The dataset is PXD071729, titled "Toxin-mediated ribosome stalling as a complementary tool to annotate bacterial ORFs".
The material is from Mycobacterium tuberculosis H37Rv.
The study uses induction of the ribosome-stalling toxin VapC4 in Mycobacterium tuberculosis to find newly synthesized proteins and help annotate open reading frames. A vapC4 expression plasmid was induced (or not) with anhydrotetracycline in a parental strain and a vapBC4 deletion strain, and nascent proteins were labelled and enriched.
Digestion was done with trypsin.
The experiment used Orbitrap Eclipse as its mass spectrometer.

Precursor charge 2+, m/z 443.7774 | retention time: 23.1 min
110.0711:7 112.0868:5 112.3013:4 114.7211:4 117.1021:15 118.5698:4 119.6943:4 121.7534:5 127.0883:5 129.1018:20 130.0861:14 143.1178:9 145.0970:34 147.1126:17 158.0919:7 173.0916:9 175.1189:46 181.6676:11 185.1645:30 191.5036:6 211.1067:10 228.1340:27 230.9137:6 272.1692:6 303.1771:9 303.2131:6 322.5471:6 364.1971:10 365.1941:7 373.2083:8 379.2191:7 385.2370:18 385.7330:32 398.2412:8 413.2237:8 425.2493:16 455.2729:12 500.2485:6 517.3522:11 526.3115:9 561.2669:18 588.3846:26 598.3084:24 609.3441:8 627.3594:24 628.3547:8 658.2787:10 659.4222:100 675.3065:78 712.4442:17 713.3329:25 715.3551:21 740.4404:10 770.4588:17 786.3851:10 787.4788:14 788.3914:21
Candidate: VQAATIKR - firm
Theoretical neutral mass: 885.5396 Da
Matched intensity: 37%
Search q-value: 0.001
Protein: Long-chain-fatty-acid--AMP ligase FadD28 (fadD28, P9WQ59)
Position in protein: 303-310
Residues the ladder does not order: T5-I6
Fragment annotation: 659.4222 = y6; 175.1189 = y1; 385.7330 = y7-NH3++; 228.1340 = b2; 588.3846 = y5; 385.2370 = y7-H2O++; 770.4588 = y7-NH3; 712.4442 = b7; 787.4788 = y7; 517.3522 = y4; 211.1067 = b2-NH3; 158.0919 = y1-NH3; 303.2131 = y2; 112.0868 = imm(R-NH3)